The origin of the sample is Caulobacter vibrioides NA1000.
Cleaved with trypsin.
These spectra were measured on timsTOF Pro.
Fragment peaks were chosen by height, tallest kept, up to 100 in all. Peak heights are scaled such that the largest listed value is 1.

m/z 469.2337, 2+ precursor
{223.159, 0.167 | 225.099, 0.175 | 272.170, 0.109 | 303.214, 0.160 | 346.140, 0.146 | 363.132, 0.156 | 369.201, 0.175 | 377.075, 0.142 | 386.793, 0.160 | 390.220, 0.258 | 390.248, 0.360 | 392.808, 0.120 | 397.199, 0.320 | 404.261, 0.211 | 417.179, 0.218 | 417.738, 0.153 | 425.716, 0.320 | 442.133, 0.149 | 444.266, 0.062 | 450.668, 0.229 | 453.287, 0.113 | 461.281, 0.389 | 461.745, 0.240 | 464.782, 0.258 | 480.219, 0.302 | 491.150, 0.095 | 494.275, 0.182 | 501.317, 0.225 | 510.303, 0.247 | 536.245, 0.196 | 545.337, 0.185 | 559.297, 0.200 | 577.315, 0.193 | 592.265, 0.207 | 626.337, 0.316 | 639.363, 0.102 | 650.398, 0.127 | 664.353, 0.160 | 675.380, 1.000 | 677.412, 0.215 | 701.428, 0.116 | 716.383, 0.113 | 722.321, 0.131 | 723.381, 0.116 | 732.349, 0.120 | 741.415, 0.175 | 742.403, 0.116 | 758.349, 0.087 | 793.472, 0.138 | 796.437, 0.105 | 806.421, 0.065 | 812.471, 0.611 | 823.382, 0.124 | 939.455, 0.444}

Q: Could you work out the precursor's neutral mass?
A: In daltons, 936.453, from (m/z − 1.00728) × 2.

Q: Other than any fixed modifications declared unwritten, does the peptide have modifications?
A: No modification to report.

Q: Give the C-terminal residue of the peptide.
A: It is arginine (R).

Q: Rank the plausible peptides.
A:
1. MMVDASKR: 0.99

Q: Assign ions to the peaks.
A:
303.214  y2
390.248  y3
461.281  y4
675.380  y6
806.421  y7

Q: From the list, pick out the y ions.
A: y2, y3, y4, y6 and y7.

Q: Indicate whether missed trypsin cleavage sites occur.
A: 1: after K7.

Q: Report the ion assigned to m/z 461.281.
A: The ion y4 accounts for m/z 461.281: the last 4 residues (ASKR), charge 1+.

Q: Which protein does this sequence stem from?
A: Lactate 2-monooxygenase (CCNA_01462, A0A0H3C9F1), residues 72 to 79.